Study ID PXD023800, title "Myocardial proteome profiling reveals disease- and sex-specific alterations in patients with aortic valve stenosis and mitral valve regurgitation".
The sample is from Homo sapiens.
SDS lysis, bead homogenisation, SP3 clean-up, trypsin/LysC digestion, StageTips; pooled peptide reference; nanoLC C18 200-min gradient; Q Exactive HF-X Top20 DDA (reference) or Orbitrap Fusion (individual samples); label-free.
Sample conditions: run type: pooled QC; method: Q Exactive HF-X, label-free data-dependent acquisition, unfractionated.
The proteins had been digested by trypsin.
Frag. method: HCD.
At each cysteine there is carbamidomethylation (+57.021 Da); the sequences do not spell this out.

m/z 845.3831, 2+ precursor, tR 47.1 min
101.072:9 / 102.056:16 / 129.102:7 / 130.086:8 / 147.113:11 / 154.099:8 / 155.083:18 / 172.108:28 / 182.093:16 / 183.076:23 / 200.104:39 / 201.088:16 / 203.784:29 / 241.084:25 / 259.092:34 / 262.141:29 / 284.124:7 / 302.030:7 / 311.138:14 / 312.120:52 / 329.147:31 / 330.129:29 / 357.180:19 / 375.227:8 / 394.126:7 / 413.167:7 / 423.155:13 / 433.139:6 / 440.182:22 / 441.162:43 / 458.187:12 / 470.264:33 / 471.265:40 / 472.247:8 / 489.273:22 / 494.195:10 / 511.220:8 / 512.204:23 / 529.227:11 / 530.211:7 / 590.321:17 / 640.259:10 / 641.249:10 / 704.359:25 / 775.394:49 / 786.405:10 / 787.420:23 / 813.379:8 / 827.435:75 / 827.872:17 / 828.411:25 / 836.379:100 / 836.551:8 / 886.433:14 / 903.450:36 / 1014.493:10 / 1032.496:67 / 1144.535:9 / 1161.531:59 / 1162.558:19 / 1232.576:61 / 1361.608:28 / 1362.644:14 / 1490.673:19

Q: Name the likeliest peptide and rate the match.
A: QAEEAEEQANTNLS(+27.99)K
Estimated probability: 90%

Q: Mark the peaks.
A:
101.072  a1
102.056  imm(E)
129.102  y1-H2O
130.086  y1-NH3
147.113  y1
172.108  a2
182.093  b2-H2O
183.076  b2-NH3
200.104  b2
201.088  AE internal
241.084  EE-H2O internal
259.092  EE internal
262.141  y2
311.138  b3-H2O
312.120  b3-NH3
329.147  b3
330.129  AEE internal
375.227  y3
440.182  b4-H2O
441.162  b4-NH3
458.187  b4
471.265  y4-H2O
472.247  y4-NH3
489.273  y4
511.220  b5-H2O
512.204  b5-NH3
529.227  b5
590.321  y5
640.259  b6-H2O
641.249  b6-NH3
704.359  y6
775.394  y7
836.379  parent-H2O++
886.433  y8-NH3
903.450  y8
1014.493  y9-H2O
1032.496  y9
1161.531  y10
1232.576  y11
1361.608  y12
1490.673  y13

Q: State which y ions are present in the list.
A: y1, y2, y3, y4, y5, y6, y7, y8, y9, y10, y11, y12 and y13.

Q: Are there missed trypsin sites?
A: Missed sites: 0.

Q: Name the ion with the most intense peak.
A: Ion parent-H2O++ is the peak at m/z 836.379: the whole peptide after loss of water.

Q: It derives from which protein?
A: Myosin-6 (MYH6, P13533), residues 1883 to 1897 (other genes whose proteins hold it: 1).